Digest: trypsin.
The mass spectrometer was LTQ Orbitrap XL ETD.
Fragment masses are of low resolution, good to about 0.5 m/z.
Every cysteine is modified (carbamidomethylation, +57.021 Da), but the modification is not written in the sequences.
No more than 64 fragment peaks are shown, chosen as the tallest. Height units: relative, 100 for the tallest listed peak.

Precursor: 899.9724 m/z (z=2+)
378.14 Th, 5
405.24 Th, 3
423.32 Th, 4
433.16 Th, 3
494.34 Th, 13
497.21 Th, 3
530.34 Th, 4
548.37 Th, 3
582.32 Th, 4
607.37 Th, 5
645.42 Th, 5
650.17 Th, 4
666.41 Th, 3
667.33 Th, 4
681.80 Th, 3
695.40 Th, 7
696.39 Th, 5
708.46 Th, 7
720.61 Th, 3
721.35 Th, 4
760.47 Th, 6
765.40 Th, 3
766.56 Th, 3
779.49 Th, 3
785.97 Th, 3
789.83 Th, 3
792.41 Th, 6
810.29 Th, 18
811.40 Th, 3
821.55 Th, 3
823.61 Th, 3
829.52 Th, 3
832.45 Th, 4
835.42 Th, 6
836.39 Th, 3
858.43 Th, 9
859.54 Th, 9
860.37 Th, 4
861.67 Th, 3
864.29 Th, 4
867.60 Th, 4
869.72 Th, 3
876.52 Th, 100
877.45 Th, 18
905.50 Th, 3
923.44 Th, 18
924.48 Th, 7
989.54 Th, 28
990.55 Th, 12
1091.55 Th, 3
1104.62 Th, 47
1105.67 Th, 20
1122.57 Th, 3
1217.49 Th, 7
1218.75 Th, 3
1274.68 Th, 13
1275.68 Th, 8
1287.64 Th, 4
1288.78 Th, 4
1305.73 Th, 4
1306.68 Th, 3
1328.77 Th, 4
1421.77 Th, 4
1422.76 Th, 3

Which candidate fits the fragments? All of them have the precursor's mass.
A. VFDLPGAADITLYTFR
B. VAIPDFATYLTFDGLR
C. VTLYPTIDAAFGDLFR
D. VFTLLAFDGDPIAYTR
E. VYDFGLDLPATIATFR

E.

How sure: 0.99
Assignments: 378.14 = b3; 405.24 = y3-H2O; 423.32 = y3; 494.34 = y4; 497.21 = a4; 582.32 = b5; 607.37 = y5; 667.33 = a6; 695.40 = b6; 708.46 = y6; 779.49 = y7; 792.41 = b7-H2O; 810.29 = b7; 811.40 = b7 M+1; 858.43 = y8-H2O; 859.54 = y8-NH3; 860.37 = y8-NH3 M+1; 876.52 = y8; 877.45 = y8 M+1; 905.50 = b8-H2O; 923.44 = b8; 924.48 = b8 M+1; 989.54 = y9; 990.55 = y9 M+1; 1091.55 = b10; 1104.62 = y10; 1105.67 = y10 M+1; 1274.68 = y12; 1275.68 = y12 M+1; 1287.64 = b12-H2O; 1288.78 = b12-H2O M+1; 1305.73 = b12; 1306.68 = b12 M+1; 1421.77 = y13; 1422.76 = y13 M+1